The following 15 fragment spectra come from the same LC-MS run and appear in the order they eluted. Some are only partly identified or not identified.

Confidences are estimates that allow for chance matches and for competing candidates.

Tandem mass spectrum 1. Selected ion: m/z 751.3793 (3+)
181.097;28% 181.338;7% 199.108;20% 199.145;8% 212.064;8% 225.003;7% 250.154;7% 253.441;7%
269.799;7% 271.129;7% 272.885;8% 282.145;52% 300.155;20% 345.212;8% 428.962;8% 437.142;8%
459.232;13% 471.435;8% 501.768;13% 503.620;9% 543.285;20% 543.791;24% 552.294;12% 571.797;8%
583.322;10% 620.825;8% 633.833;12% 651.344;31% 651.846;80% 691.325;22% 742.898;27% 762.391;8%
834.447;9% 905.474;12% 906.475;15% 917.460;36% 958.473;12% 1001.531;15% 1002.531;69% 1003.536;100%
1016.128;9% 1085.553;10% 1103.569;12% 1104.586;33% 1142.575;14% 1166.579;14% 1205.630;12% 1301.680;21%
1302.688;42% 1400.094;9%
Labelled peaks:
917.460 y8
459.232 y8(2+)
1085.553 y10
543.285 y10(2+)
1142.575 y11
571.797 y11(2+)
1166.579 b12
905.474 b9-H2O
906.475 b9-NH3
543.791 y10(2+) 13C
Suggested sequence: QLLHGSVTSDAGPAPTEEGKEK picked at isotope +1 - 60%

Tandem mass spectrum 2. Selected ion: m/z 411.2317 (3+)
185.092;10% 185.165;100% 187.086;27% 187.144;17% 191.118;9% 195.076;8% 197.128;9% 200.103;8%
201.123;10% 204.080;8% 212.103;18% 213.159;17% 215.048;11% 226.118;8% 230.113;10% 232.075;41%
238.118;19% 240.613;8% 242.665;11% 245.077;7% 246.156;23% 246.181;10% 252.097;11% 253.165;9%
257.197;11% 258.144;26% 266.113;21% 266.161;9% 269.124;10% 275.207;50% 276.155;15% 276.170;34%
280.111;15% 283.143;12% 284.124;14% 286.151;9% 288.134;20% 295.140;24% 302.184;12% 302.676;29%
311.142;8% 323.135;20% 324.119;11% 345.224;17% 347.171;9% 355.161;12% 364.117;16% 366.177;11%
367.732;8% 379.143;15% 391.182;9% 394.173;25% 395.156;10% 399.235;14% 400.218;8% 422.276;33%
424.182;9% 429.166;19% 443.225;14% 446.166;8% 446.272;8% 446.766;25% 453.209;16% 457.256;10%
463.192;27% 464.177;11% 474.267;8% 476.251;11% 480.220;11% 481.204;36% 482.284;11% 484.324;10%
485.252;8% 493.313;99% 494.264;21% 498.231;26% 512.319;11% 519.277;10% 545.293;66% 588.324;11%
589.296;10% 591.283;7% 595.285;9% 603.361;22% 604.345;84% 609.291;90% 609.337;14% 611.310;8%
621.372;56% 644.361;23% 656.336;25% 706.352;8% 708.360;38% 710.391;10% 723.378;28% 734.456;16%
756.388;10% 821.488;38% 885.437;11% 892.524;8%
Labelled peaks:
275.207 y2
422.276 y3
493.313 y4
621.372 y5
734.456 y6
367.732 y6(2+)
821.488 y7
892.524 y8
446.766 y8(2+)
482.284 y9(2+)
269.124 b3
498.231 b6
611.310 b7
257.197 y2-H2O
604.345 y5-NH3
302.676 y5-NH3(2+)
252.097 b3-NH3
323.135 b4-NH3
394.173 b5-NH3
480.220 b6-H2O
481.204 b6-NH3
212.103 AAS-H2O internal
226.118 T[Dehydrated]AA internal
230.113 AAS internal
347.171 QAF internal
400.218 ASLQ internal
Suggested sequence: GQT[Dehydrated]AASLQAFKK - 80% / QGT[Dehydrated]AASLQAFKK - 5%

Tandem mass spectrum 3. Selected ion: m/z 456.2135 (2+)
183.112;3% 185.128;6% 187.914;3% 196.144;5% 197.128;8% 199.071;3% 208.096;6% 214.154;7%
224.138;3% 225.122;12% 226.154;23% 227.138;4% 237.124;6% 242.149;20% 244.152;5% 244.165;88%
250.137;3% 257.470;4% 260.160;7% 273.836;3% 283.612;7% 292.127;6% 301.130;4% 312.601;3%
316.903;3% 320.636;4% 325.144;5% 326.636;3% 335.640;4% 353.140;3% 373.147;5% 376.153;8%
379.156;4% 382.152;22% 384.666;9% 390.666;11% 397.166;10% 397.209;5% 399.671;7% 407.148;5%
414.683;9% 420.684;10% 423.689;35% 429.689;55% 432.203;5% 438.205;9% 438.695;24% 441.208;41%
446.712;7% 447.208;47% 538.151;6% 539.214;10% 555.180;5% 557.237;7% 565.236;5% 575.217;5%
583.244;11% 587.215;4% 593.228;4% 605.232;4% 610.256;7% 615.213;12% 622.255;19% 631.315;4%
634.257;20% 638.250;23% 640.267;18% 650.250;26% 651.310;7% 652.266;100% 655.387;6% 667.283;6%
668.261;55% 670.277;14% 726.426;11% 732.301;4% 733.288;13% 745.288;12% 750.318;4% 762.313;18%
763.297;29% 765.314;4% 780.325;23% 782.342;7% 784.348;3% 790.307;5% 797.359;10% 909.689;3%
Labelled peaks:
244.165 y2
397.166 y3
583.244 y4
292.127 y4(2+)
670.277 y5
335.640 y5(2+)
399.671 y6(2+)
242.149 b2
668.261 b5
765.314 b6
226.154 y2-H2O
227.138 y2-NH3
379.156 y3-H2O
565.236 y4-H2O
283.612 y4-NH3(2+)
652.266 y5-H2O
326.636 y5-H2O(2+)
780.325 y6-H2O
390.666 y6-H2O(2+)
224.138 b2-H2O
225.122 b2-NH3
650.250 b5-H2O
214.154 a2
640.267 a5
447.208 precursor-H2O(2+)
555.180 QSWE[Cation:Al] internal
Suggested sequence: IQSWEPK with an aluminium ion in place of three protons (+23.958 Da); the site is not settled - 90%

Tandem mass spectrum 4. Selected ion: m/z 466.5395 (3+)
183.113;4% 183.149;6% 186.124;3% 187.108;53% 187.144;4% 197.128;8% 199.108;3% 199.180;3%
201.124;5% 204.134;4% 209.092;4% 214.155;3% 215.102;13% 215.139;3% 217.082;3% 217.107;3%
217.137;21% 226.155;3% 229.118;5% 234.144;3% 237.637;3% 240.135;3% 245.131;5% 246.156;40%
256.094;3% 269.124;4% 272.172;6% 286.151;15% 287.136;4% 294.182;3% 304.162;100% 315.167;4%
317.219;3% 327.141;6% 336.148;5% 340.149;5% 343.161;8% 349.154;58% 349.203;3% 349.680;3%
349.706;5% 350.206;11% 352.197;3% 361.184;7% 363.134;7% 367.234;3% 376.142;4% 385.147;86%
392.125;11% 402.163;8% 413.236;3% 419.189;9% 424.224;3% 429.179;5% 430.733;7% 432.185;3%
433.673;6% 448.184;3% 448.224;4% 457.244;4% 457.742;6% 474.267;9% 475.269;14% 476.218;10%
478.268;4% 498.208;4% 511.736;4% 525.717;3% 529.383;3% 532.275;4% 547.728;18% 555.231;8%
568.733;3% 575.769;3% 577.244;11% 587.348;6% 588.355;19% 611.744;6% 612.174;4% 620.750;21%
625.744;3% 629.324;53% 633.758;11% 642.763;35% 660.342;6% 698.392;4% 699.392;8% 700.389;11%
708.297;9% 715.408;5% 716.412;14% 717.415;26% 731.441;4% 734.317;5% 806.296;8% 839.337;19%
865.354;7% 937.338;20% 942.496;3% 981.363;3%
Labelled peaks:
304.162 y2
419.189 y3
532.275 y4
629.324 y5
315.167 y5(2+)
577.244 y10(2+)
642.763 y11(2+)
245.131 b2
286.151 y2-H2O
287.136 y2-NH3
402.163 y3-NH3
568.733 y10-NH3(2+)
633.758 y11-H2O(2+)
217.137 a2
Suggested sequence: IMNVTGDPIDER and a calcium ion in place of two protons (+37.947 Da), position not fixed by the fragments - 90%

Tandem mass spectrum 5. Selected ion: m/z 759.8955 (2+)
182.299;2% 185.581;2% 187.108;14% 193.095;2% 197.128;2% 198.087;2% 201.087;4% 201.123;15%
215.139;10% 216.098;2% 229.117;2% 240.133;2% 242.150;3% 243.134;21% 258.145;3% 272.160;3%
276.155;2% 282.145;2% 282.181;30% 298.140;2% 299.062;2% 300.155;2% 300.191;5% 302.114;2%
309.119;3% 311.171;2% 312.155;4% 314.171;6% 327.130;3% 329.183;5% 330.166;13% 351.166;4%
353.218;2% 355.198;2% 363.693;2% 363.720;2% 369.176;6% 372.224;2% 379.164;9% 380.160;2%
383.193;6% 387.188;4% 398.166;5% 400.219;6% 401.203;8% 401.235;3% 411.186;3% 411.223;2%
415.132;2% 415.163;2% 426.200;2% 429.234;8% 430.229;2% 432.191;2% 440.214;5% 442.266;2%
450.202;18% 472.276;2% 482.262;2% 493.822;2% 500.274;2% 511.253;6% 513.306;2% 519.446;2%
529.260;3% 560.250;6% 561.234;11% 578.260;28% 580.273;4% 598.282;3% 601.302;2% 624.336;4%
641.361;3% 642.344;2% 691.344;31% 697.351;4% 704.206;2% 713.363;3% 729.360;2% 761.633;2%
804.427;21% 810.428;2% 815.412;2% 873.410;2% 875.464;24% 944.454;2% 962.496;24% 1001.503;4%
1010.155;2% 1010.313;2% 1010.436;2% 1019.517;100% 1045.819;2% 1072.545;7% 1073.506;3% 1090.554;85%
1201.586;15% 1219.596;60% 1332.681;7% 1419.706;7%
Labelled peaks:
276.155 y2
379.164 y3
450.202 y4
578.260 y5
691.344 y6
804.427 y7
875.464 y8
962.496 y9
1019.517 y10
1090.554 y11
1219.596 y12
1332.681 y13
1419.706 y14
187.108 b2
300.191 b3
429.234 b4
500.274 b5
258.145 y2-H2O
432.191 y4-H2O
560.250 y5-H2O
561.234 y5-NH3
1001.503 y10-H2O
1072.545 y11-H2O
1201.586 y12-H2O
601.302 y12-H2O(2+)
282.181 b3-H2O
411.223 b4-H2O
482.262 b5-H2O
697.351 b8-H2O
810.428 b9-H2O
472.276 a5
198.087 AGS-H2O internal
201.087 EA internal
201.123 SI internal
215.139 IE-CO internal
216.098 AGS internal
242.150 IQ internal
243.134 IE internal
272.160 SAL internal
312.155 SIE-H2O internal
314.171 IEA internal
329.183 GSAL internal
330.166 SIE internal
401.203 SIEA internal
Suggested sequence: VSIEAGSALIQACEK - 99%
Matched intensity: 81%
Order taken from the database: E14-K15

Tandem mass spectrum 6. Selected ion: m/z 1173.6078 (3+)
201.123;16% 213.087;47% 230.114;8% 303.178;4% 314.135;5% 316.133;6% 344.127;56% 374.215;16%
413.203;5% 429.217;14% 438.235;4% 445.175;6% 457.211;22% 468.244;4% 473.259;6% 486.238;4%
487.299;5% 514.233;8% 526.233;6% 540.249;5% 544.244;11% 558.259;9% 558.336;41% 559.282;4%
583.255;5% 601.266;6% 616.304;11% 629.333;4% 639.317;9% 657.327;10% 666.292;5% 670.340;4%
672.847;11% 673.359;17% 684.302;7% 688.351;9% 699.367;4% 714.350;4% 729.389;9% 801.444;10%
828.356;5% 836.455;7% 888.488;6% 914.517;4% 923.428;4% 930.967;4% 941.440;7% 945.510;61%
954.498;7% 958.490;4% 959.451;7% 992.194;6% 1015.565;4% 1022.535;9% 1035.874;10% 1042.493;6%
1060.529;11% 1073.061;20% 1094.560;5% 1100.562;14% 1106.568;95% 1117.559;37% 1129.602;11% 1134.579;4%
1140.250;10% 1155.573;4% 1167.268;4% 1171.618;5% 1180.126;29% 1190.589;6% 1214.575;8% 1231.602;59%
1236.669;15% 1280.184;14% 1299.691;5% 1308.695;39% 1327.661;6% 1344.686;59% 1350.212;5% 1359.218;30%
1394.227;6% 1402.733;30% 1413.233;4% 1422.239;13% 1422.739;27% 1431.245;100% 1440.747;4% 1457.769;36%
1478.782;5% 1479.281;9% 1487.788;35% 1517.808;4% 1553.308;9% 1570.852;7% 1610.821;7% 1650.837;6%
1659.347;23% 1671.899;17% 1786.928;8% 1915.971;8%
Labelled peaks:
303.178 y2
374.215 y3
487.299 y4
558.336 y5
673.359 y6
888.488 y8
945.510 y9
473.259 y9(2+)
1060.529 y10
1117.559 y11
559.282 y11(2+)
1231.602 y12
616.304 y12(2+)
1344.686 y13
672.847 y13(2+)
1457.769 y14
729.389 y14(2+)
1570.852 y15
1671.899 y16
836.455 y16(2+)
1786.928 y17
1915.971 y18
958.490 y18(2+)
1022.535 y19(2+)
1073.061 y20(2+)
1129.602 y21(2+)
1180.126 y22(2+)
1236.669 y23(2+)
1280.184 y24(2+)
1308.695 y25(2+)
1359.218 y26(2+)
1402.733 y27(2+)
1431.245 y28(2+)
1487.788 y29(2+)
1553.308 y30(2+)
1610.821 y31(2+)
1659.347 y32(2+)
1106.568 y32(3+)
1140.250 y33(3+)
201.123 b2
413.203 b4
544.244 b5
657.327 b6
714.350 b7
959.451 b10
1214.575 y12-NH3
1327.661 y13-NH3
1440.747 y14-NH3
1171.618 y22-NH3(2+)
1299.691 y25-H2O(2+)
1350.212 y26-H2O(2+)
1394.227 y27-NH3(2+)
1422.239 y28-H2O(2+)
1422.739 y28-NH3(2+)
1478.782 y29-H2O(2+)
1479.281 y29-NH3(2+)
1650.837 y32-NH3(2+)
526.233 b5-H2O
639.317 b6-H2O
941.440 b10-H2O
629.333 a6
1167.268 precursor-H2O(3+)
213.087 PD internal
314.135 TPD internal
344.127 PDM internal
445.175 TPDM internal
457.211 PDML internal
514.233 PDMLG internal
601.266 PDMLGS internal
Suggested sequence: VTPDMLGSTGSITITKEDTIILNGDGSKDAIAQR picked at isotope +1 - 99%
Matched intensity: 87%
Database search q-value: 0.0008
Order taken from the database: S27-K28, Q33-R34

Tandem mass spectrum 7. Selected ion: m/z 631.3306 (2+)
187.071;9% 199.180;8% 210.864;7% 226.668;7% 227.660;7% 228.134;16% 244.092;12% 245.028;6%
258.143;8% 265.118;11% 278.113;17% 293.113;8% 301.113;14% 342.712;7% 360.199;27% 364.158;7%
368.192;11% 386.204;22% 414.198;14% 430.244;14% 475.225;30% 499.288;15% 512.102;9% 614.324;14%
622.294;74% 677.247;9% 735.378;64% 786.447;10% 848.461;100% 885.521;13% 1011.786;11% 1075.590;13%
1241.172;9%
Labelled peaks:
360.199 y3
475.225 y4
622.294 y5
735.378 y6
368.192 y6(2+)
848.461 y7
1075.590 y10
187.071 b2
244.092 b3
301.113 b4
414.198 b5
386.204 a5
228.134 GGI internal
Suggested sequence: GEGGILLFN[Deamidated]GQR - 99%
Matched intensity: 67%
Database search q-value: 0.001
Order taken from the database: G1-E2, G10-R12

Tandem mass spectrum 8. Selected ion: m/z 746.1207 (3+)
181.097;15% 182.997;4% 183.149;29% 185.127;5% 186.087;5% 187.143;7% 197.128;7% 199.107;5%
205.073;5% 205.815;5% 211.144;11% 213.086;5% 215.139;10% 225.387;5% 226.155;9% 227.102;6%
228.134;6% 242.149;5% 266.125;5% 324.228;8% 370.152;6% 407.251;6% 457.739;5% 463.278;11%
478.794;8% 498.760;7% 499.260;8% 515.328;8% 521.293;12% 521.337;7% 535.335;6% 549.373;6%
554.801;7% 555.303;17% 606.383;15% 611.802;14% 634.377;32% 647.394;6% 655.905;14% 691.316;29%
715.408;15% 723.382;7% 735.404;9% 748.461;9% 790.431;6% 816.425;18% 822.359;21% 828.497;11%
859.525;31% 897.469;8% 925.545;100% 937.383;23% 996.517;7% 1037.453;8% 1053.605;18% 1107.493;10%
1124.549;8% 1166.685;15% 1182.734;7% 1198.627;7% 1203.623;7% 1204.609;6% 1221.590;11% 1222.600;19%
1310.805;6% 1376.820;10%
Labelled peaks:
515.328 y4
715.408 y6
828.497 y7
925.545 y8
463.278 y8(2+)
1053.605 y9
1166.685 y10
1376.820 y12
407.251 b3
521.293 b4
634.377 b5
859.525 b7
478.794 b8(2+)
535.335 b9(2+)
1182.734 b10
1310.805 b11
655.905 b11(2+)
647.394 b11-NH3(2+)
606.383 a5
183.149 LP-CO internal
185.127 LA internal
211.144 LP internal
226.155 PK internal
228.134 IN internal
242.149 LQ internal
324.228 PIL internal
549.373 PKPIL internal
Suggested sequence: RHINLPKPILQPLAELINR picked at isotope +1 - 99%
Matched intensity: 53%
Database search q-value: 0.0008
Order taken from the database: R1-I3, P6-K7, A14-E15, L16-R19

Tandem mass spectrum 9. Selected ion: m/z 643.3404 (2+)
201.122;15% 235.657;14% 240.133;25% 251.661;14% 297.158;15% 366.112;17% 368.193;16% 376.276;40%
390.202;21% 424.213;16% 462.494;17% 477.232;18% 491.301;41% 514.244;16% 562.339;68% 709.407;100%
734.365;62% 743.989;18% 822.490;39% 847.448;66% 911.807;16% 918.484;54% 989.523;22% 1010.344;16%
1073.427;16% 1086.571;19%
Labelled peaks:
734.365 y5
847.448 y6
918.484 y7
989.523 y8
1086.571 y9
297.158 b4
368.193 b5
240.133 PAA internal
Suggested sequence: AAGPAALWLMER - 90%
Matched intensity: 36%
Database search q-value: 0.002
Termini: one end was not made by the enzyme
Order taken from the database: A1-G3, W8-R12

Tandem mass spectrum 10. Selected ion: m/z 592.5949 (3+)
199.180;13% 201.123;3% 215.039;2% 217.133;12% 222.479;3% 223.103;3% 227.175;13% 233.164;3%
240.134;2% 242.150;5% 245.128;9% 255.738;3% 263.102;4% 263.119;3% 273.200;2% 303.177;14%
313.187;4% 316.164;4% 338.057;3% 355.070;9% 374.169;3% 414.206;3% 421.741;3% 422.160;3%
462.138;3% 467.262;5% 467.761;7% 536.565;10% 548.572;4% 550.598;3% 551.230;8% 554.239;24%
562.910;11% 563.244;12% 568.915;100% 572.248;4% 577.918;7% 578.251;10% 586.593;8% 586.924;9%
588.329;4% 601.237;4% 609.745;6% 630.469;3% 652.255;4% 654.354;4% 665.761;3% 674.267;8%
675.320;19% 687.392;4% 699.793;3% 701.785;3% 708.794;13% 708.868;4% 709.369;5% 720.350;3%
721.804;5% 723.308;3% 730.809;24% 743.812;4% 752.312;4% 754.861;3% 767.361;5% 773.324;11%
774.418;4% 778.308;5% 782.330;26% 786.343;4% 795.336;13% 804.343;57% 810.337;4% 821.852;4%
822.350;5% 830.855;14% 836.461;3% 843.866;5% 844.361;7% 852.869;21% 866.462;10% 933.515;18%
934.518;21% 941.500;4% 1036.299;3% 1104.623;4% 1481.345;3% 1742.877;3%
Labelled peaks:
303.177 y2
675.320 y5
609.745 y9(2+)
674.267 y10(2+)
730.809 y11(2+)
804.343 y12(2+)
536.565 y12(3+)
852.869 y13(2+)
568.915 y13(3+)
316.164 b3
414.206 y3-H2O
601.237 y9-NH3(2+)
721.804 y11-H2O(2+)
795.336 y12-H2O(2+)
843.866 y13-H2O(2+)
844.361 y13-NH3(2+)
586.593 precursor-H2O(3+)
586.924 precursor-NH3(3+)
Suggested sequence: APFIEQFTEGWEQR with a calcium ion in place of two protons (+37.947 Da); the site is not settled - 90%

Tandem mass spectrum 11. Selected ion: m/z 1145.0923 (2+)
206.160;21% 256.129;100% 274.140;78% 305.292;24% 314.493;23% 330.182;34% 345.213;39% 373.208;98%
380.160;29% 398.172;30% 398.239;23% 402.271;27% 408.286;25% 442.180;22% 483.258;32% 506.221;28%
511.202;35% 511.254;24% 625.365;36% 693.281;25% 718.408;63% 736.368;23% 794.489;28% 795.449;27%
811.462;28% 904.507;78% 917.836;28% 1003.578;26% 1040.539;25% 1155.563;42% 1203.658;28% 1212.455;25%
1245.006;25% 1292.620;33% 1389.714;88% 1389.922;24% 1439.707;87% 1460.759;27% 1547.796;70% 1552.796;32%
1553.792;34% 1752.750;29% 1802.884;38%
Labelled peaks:
402.271 y4
718.408 y8
904.507 y10
1003.578 y11
1203.658 y13
1389.714 y15
1460.759 y16
1547.796 y17
511.254 b4
330.182 b3-H2O
483.258 a4
380.160 SFY-H2O internal
398.172 SFY internal
442.180 FYM internal
Suggested sequence: LSFYMVSAGEEAVSVGTASALAK picked at isotope +1 - 90%
Matched intensity: 35%
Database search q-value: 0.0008
Order taken from the database: L1-Y4, M5-V6, G9-E10, E11-A12, S14-V15, G16-S19, A20-K23

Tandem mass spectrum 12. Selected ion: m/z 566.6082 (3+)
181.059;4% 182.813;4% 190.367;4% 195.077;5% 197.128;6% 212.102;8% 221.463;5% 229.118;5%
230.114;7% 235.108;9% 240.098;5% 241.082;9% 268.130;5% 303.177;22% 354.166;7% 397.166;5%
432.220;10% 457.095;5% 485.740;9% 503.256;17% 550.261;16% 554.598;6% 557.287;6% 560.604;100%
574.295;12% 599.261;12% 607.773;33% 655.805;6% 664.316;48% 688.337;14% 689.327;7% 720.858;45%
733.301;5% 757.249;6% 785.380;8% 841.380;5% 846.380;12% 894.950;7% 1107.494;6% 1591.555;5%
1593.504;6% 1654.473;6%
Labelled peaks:
303.177 y2
432.220 y3
503.256 y4
574.295 y5
688.337 y6
550.261 y9(2+)
607.773 y10(2+)
664.316 y11(2+)
720.858 y12(2+)
785.380 y13(2+)
599.261 y10-NH3(2+)
655.805 y11-NH3(2+)
240.098 b2-H2O
241.082 b2-NH3
354.166 b3-NH3
733.301 b6-NH3
846.380 b7-NH3
1107.494 b9-NH3
230.114 a2
560.604 precursor-H2O(3+)
229.118 LD internal
Suggested sequence: QELLDEIFNAAEQR plus a sodium ion in place of a proton (+21.982 Da), site not determined - 90%

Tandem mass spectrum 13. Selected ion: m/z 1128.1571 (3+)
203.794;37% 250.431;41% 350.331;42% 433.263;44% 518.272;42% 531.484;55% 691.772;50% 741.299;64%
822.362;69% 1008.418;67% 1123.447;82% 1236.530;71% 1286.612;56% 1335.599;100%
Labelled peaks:
822.362 y8
1008.418 y10
1123.447 y11
1236.530 y12
1335.599 y13
Suggested sequence: TGDDGDGPTADPDPAVFEAAFVIDDADDTAASSR picked at isotope +1 - 60%

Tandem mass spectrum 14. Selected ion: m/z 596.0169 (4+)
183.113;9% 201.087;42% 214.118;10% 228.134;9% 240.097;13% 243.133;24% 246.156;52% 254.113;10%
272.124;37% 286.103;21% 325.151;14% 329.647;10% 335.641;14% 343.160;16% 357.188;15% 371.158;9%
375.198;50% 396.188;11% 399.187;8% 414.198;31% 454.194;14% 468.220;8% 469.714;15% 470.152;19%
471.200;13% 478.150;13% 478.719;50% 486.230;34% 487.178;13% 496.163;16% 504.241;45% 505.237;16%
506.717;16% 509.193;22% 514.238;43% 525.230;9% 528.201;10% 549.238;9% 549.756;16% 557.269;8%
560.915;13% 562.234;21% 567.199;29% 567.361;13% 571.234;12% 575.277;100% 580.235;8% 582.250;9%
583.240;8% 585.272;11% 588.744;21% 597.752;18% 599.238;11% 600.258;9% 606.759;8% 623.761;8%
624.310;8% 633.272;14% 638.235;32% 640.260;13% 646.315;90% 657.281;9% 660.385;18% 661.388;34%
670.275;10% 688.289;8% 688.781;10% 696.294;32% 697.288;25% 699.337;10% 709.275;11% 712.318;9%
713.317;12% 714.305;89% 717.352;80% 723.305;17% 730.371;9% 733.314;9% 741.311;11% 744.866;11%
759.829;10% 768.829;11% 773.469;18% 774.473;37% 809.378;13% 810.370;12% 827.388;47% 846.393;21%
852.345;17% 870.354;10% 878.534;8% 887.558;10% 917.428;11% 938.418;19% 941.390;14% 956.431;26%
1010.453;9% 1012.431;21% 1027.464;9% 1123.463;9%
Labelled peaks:
246.156 y2
375.198 y3
528.201 y4
599.238 y5
670.275 y6
335.641 y6(2+)
741.311 y7
371.158 y7(2+)
870.354 y8
941.390 y9
471.200 y9(2+)
1012.431 y10
506.717 y10(2+)
571.234 y11(2+)
606.759 y12(2+)
713.317 y15(2+)
487.178 b4
600.258 b5
657.281 b6
714.305 b7
827.388 b8
956.431 b9
1027.464 b10
357.188 y3-H2O
723.305 y7-H2O
852.345 y8-H2O
1123.463 y11-H2O
562.234 y11-H2O(2+)
597.752 y12-H2O(2+)
633.272 y13-H2O(2+)
768.829 y16-H2O(2+)
240.097 b2-NH3
470.152 b4-NH3
582.250 b5-H2O
583.240 b5-NH3
640.260 b6-NH3
696.294 b7-H2O
697.288 b7-NH3
809.378 b8-H2O
810.370 b8-NH3
938.418 b9-H2O
1010.453 b10-NH3
214.118 AAA internal
228.134 LGG internal
254.113 EAA-H2O internal
272.124 EAA internal
343.160 DLGG internal
Suggested sequence: QQDDLGGLEAAAAEAAEAAAEEAR with an aluminium ion in place of three protons (+23.958 Da); the site is not settled - 90%

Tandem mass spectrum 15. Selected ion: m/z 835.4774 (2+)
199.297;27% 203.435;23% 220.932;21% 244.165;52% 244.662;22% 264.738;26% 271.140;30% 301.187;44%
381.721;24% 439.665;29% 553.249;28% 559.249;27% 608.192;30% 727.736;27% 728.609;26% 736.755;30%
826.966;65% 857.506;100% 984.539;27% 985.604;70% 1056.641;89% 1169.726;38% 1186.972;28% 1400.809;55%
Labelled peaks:
244.165 y2
301.187 y3
857.506 y9
985.604 y10
1056.641 y11
1169.726 y12
271.140 b3
826.966 precursor-NH3(2+)
Suggested sequence: NGVETLAKAVATTLGPK - 90%
Matched intensity: 52%
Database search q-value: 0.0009
Termini: one end was not made by the enzyme
Order taken from the database: N1-V3, E4-T5, A9-L14, P16-K17

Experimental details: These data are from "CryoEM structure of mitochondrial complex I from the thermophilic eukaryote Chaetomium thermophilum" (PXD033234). Source organism: Thermochaetoides thermophila. Mitochondrial complex I was purified from the thermophilic fungus Chaetomium thermophilum for a cryo-EM structure study. A single proteomic run checks the protein composition of the purified complex. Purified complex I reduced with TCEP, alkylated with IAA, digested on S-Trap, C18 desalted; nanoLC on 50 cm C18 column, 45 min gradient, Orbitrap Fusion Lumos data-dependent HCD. Sample details: material: purified mitochondrial complex I. Digestion protease: trypsin. MS/MS on Orbitrap Fusion Lumos, fragmentation by HCD.